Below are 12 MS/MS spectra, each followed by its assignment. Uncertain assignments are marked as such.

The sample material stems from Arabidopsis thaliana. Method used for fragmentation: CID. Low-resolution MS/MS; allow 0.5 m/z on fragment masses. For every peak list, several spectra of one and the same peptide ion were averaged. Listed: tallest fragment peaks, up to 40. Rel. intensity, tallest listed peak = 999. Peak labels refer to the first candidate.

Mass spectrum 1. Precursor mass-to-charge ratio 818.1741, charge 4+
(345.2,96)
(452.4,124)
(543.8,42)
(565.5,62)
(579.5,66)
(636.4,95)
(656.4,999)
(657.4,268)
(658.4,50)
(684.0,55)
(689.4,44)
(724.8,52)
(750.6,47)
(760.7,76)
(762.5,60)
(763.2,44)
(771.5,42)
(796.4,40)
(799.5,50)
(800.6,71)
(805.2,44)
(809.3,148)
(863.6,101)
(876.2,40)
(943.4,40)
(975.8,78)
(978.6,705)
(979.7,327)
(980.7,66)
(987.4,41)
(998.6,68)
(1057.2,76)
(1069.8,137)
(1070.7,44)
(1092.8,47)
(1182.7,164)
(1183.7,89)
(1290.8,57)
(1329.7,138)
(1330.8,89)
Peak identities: 978.6 = b18-H2O++, 975.8 = y18++, 1057.2 = y19++, 762.5 = y13++, 1290.8 = y24-H2O++, 1092.8 = y20++, 876.2 = y15++, 796.4 = y4
Putative IDs:
1. [iTRAQ8plex]-GVNPDEAVAYGAAVQGGILSGEGGDETK[iTRAQ8plex]	90%
Matched intensity: 23%

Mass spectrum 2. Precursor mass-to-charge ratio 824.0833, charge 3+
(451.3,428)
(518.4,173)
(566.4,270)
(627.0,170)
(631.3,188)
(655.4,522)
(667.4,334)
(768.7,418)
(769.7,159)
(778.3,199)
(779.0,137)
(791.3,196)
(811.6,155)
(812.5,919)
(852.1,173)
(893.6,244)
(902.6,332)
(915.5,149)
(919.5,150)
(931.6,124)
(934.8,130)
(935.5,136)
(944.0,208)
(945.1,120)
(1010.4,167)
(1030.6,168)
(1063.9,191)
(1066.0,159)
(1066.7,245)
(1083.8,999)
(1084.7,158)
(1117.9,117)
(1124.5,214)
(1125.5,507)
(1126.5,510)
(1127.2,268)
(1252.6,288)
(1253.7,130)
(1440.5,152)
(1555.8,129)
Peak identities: 655.4 = b8++, 451.3 = y1, 667.4 = y3, 902.6 = b12++, 1252.6 = b7, 566.4 = y2, 893.6 = b12-H2O++, 944.0 = b13-H2O++, 778.3 = b10++, 631.3 = b3, 518.4 = b2, 852.1 = b11++, 627.0 = b7++, 1030.6 = y6, 1010.4 = b14++, 919.5 = b5, 915.5 = y5, 1253.7 = b7 iso1, 1555.8 = b10
Putative IDs:
1. [iTRAQ8plex]-NVLC[Carbamidomethyl]QFWGMDFTTDK[iTRAQ8plex]	99%
Matched intensity: 42%

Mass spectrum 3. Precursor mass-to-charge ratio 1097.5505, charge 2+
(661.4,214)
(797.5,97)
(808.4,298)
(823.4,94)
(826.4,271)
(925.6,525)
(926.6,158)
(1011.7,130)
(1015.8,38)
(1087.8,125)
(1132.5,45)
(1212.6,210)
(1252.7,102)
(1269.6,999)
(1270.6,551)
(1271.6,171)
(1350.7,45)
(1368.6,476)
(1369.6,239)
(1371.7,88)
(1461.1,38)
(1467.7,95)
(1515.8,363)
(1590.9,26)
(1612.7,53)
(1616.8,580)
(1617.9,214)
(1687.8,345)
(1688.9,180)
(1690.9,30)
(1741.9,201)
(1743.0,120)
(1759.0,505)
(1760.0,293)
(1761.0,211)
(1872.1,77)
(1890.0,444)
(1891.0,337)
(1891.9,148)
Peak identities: 1269.6 = y11, 1616.8 = y14, 1270.6 = y11 iso1, 925.6 = b6, 1759.0 = y16, 1368.6 = y12, 1515.8 = y13, 1687.8 = y15, 808.4 = b5-H2O, 1760.0 = y16 iso1, 826.4 = b5, 1369.6 = y12 iso1, 661.4 = b4-H2O, 1617.9 = y14 iso1, 1212.6 = y10, 1741.9 = b14, 1688.9 = y15 iso1, 926.6 = b6 iso1, 1011.7 = y8, 1743.0 = b14 iso1, 1467.7 = b12-NH3, 823.4 = y6, 1371.7 = b11, 1612.7 = b13, 1350.7 = y12-H2O
Putative IDs:
1. [iTRAQ8plex]-MAATFVGNSTSIQEMFR	99%
Matched intensity: 79%

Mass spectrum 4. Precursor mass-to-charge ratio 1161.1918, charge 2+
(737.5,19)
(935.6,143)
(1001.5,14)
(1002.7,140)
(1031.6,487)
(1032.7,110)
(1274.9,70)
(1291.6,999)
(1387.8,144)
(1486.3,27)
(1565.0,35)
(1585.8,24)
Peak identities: 1291.6 = y9, 1387.8 = b10, 1002.7 = a7, 1274.9 = b9, 1585.8 = b12
Putative IDs:
1. [iTRAQ8plex]-LVEITGIPFLPTPMGK[iTRAQ8plex]	90%
Matched intensity: 62%

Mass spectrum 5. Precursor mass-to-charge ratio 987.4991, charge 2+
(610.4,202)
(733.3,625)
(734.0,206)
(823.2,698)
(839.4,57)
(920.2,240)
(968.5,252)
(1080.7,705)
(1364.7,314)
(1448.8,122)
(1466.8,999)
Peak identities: 1364.7 = b10, 610.4 = y5, 1448.8 = b11-NH3, 839.4 = a5
Putative IDs:
1. [iTRAQ8plex]-EGNFDLVGNNTPVFF	60%

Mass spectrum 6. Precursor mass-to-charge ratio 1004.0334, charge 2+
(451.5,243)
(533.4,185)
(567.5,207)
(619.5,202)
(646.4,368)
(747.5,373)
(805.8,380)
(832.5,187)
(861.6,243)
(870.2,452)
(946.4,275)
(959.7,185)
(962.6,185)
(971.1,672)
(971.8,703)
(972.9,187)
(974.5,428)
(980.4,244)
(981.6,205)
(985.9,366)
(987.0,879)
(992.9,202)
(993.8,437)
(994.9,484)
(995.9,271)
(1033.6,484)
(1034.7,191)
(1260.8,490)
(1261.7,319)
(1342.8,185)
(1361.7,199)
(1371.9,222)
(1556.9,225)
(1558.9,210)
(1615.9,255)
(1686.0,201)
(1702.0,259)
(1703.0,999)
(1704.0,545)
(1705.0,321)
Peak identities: 1260.8 = y12, 994.9 = parent-H2O++, 1033.6 = y9, 974.5 = b8, 747.5 = b5, 646.4 = y5, 1261.7 = y12 iso1, 946.4 = y8, 1702.0 = b15, 1615.9 = y16, 861.6 = b7, 1558.9 = y15, 619.5 = b4, 1361.7 = b12, 1034.7 = y9 iso1, 832.5 = y7, 533.4 = y4
Putative IDs:
1. [iTRAQ8plex]-SGGIQGGISNGEIINMR	99%
Matched intensity: 38%

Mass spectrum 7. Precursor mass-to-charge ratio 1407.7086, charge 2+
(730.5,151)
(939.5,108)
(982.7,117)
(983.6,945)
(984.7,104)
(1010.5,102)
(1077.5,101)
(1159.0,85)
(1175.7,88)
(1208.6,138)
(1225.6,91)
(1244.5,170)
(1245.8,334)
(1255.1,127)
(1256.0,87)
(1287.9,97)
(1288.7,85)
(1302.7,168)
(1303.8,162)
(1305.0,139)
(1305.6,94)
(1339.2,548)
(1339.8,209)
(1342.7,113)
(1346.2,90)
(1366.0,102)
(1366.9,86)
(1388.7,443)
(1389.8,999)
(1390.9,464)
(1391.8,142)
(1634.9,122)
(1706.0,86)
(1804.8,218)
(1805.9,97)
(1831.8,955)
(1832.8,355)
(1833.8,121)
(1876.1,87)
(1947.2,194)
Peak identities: 1831.8 = y19, 983.6 = b7, 1832.8 = y19 iso1, 1947.2 = b18, 730.5 = b4, 1634.9 = b14, 939.5 = y9, 984.7 = b7 iso1, 1010.5 = y10, 1876.1 = b17, 1706.0 = b15
Putative IDs:
1. [iTRAQ8plex]-VTPQPGVPPEEAGAAVAAESSTGTWT	90%
Matched intensity: 36%

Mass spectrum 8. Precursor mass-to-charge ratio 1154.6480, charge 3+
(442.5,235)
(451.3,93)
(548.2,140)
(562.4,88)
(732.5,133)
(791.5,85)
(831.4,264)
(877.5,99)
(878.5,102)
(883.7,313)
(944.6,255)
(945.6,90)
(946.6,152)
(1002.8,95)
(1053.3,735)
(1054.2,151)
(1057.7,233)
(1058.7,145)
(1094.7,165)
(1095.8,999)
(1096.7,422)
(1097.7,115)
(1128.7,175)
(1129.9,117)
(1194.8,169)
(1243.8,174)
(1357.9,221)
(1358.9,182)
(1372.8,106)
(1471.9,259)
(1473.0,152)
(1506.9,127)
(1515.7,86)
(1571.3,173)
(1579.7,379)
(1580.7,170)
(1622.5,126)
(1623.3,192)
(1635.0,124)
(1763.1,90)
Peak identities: 1095.8 = y4, 1053.3 = b16++, 1096.7 = y4 iso1, 883.7 = y2, 831.4 = b5, 1471.9 = b11, 944.6 = b6, 442.5 = y2++, 1057.7 = b7, 1357.9 = y6, 1358.9 = y6 iso1, 1128.7 = b8, 1243.8 = b9, 1194.8 = y5, 946.6 = b14++, 1473.0 = b11 iso1, 1058.7 = b7 iso1, 732.5 = b4, 1635.0 = b12, 1129.9 = b8 iso1, 1372.8 = b10, 451.3 = y1, 1763.1 = b13, 945.6 = b6 iso1, 562.4 = b2, 1515.7 = y21++
Putative IDs:
1. [iTRAQ8plex]-QEGLVLLADEVYQENVYVPDK[iTRAQ8plex]K[iTRAQ8plex]	99%
Matched intensity: 74%

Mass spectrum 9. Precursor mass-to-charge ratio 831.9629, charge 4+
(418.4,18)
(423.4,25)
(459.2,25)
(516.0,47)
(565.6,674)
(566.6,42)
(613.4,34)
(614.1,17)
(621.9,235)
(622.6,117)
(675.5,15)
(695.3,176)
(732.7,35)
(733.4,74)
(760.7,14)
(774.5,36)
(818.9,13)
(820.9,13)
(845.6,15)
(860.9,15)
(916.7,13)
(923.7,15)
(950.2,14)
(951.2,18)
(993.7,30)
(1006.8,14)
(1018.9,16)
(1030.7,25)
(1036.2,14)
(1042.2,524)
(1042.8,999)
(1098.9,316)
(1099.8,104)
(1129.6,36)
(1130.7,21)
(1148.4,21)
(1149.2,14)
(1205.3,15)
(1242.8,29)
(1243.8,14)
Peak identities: 565.6 = b9++, 1042.2 = y16++, 1098.9 = y17++, 621.9 = b10++, 695.3 = y16+++, 516.0 = b8++, 1129.6 = b9, 774.5 = b5, 732.7 = y17+++, 993.7 = y15++, 1242.8 = b10, 1030.7 = b8, 423.4 = b6++, 1130.7 = b9 iso1, 1148.4 = y18++, 845.6 = b6, 1243.8 = b10 iso1
Putative IDs:
1. [iTRAQ8plex]-ISGLVAANVIPSPFDYADVVTTTTHK[iTRAQ8plex]	90%
Matched intensity: 58%

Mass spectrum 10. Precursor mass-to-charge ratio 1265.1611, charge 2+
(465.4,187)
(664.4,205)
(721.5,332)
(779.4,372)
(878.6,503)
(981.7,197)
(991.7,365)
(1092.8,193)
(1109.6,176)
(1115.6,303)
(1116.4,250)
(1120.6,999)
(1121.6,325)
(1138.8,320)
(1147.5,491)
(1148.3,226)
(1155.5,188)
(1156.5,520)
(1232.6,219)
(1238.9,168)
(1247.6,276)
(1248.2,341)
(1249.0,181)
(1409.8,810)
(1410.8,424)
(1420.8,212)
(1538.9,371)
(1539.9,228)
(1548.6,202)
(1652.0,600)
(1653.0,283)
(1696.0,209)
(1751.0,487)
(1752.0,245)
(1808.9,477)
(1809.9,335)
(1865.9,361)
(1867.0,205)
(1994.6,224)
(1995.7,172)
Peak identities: 1120.6 = b7, 1409.8 = y9, 1751.0 = y12, 1410.8 = y9 iso1, 779.4 = b4, 1538.9 = y10, 991.7 = b6, 1121.6 = b7 iso1, 1752.0 = y12 iso1, 1539.9 = y10 iso1, 1548.6 = b11-NH3, 1092.8 = a7
Putative IDs:
1. [iTRAQ8plex]-TMEIPN[Deamidated]ENSIMDELRK[iTRAQ8plex]	45%
2. [iTRAQ8plex]-TMEINPEN[Deamidated]SIMDELRK[iTRAQ8plex]	15%
3. [iTRAQ8plex]-TMEIN[Deamidated]PENSIMDELRK[iTRAQ8plex]	15%

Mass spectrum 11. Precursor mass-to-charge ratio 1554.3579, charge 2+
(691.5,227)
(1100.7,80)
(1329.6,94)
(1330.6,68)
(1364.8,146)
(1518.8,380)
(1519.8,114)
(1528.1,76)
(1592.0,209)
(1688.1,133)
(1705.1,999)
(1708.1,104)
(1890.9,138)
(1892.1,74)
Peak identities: 1705.1 = y12, 1364.8 = y9, 1890.9 = b15, 1688.1 = y12-NH3, 1100.7 = b8, 1892.1 = b15 iso1
Putative IDs:
1. [iTRAQ8plex]-TGQVPDPTSTDNPEFQIVLSIIK[iTRAQ8plex]	60%

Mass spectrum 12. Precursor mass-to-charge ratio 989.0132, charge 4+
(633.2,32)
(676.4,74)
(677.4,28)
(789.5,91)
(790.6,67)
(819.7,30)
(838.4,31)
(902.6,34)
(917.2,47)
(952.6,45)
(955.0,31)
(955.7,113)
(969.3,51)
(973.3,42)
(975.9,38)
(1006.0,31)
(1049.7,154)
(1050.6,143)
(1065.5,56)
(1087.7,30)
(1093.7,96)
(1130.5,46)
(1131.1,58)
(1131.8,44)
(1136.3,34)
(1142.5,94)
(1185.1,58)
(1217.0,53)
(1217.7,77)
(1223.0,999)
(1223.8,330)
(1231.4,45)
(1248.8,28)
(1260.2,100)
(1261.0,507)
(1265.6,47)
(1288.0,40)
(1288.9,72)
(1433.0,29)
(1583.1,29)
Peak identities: 789.5 = y6, 676.4 = y5, 1065.5 = b7, 1265.6 = b9, 952.6 = b6, 902.6 = y7, 677.4 = y5 iso1
Putative IDs:
1. [iTRAQ8plex]-QAFDDAIAELDSLNEESYK[iTRAQ8plex]DSTLIM[Oxidation]QLLR	90%
Matched intensity: 9%